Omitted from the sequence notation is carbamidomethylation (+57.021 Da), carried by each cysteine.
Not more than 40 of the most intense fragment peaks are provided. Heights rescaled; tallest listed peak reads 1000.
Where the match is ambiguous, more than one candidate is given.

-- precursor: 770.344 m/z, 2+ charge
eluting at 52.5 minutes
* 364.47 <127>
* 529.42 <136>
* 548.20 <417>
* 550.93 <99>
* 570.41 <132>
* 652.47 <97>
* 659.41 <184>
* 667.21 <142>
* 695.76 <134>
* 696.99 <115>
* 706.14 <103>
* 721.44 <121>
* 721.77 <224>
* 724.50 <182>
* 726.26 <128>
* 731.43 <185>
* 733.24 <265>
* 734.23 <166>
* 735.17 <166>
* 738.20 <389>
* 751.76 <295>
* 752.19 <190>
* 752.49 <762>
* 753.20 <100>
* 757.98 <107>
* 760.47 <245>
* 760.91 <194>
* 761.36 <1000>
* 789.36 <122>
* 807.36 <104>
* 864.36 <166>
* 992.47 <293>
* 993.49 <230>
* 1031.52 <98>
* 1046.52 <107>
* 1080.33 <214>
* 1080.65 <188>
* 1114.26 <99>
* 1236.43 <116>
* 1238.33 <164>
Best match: MGLGTSEMGQGTGASR
Probability: 90%
Could also be: nothing close
Theoretical neutral mass: 1538.6817 Da
Backbone bonds with an ion: 4 of 15
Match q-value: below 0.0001
Protein: Tic22-like family protein (AB1Y20_021402, A0AB34JLH2)
Location: 269-284
Neutral mass: 1538.673 Da
Assigned peaks:
761.36 → p-H2O^2
548.20 → y6
992.47 → b10
733.24 → y8
1080.33 → y11
864.36 → y9 or b9
1238.33 → y13
789.36 → b8-H2O
807.36 → b8
1031.52 → b11-H2O

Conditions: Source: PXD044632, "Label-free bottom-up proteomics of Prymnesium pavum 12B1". The sample is from Prymnesium parvum. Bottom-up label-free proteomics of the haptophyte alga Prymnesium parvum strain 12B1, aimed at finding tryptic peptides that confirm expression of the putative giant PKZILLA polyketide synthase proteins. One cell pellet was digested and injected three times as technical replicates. The sample: strain: 12B1; material: lyophilized cell pellet; extract: tryptic peptides (urea/SDS lysate). Proteins were digested with trypsin. Setup: Orbitrap Fusion, CID. Fragment masses are of low resolution, good to about 0.5 m/z.